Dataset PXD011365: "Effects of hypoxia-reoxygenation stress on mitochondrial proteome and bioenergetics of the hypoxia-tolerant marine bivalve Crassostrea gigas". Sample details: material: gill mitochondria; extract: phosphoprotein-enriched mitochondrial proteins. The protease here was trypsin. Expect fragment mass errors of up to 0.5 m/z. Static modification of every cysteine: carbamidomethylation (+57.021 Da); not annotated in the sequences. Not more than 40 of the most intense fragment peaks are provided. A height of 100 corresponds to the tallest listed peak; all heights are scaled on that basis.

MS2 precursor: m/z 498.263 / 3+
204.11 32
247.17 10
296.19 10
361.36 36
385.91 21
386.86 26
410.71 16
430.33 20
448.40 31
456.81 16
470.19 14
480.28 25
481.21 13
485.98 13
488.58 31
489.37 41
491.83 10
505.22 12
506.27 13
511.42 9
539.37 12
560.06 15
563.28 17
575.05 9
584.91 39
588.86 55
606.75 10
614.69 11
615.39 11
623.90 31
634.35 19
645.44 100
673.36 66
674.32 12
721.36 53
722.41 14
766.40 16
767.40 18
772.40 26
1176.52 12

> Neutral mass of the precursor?
1491.767 Da, which is the difference m/z − 1.00728 multiplied by 3.

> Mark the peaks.
204.11	y2 +GK
563.28	y5 +M(+15.99)VL
634.35	y6 +A
721.36	y7 +S
361.36	y7 2+
410.71	y8 2+ +V
623.90	y12 2+
247.17	b2 +VF
673.36	b6
772.40	b7 +V
386.86	b7 2+
430.33	b8 2+ +S
539.37	b10 2+ +AM(+15.99)
1176.52	b11 +V
645.44	b12 2+ +L
456.81	b9-H2O 2+
674.32	b6 isotope
722.41	y7 isotope

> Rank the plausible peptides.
{"VFAPEEVSAM(+15.99)VLGK": "confident, 99%"}